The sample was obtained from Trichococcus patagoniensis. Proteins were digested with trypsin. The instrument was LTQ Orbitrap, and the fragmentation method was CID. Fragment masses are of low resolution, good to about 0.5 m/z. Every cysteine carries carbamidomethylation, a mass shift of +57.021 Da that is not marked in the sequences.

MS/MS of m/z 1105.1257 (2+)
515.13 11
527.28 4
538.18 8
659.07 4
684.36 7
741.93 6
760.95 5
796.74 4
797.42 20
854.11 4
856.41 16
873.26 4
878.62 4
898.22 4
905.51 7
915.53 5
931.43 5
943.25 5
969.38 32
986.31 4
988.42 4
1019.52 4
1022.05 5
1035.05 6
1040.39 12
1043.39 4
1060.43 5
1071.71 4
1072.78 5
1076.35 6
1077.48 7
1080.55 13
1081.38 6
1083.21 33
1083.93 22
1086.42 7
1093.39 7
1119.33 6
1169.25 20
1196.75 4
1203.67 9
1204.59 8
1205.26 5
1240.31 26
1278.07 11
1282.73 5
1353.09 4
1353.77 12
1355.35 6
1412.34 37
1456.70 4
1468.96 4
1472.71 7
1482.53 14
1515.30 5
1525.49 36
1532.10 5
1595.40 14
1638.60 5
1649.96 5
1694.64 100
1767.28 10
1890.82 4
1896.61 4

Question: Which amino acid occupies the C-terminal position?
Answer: K, that is, lysine.

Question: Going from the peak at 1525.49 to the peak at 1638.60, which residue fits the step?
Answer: For a gap of 113.11, the match is leucine or isoleucine (L/I), with residue mass 113.08.

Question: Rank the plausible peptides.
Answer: KLAEEILGDAEAIELVPVTAK (near certain)

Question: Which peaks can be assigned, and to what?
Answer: y5 at 515.13, b6 at 684.36, b7 at 797.42, b8 at 854.11, y8 at 856.41, y9 or b9 at 969.38, y10 or b10 at 1040.39, b11 or y11 at 1169.25, b12 or y12 at 1240.31, b13 at 1353.77, y14 at 1412.34, b14 at 1482.53, y15 at 1525.49, b15 at 1595.40, y16 at 1638.60, b16 at 1694.64, b18 at 1890.82

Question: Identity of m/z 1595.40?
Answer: m/z: 1595.40 | Ion: b15 | Description: the first 15 residues (KLAEEILGDAEAIEL), charge 1+

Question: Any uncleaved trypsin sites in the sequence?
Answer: It contains 1, located after K1.

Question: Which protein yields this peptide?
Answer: Amino acid ABC transporter substrate-binding protein (PAAT family) (C8U37_11425, A0A2T5IHG3), residues 85 to 105.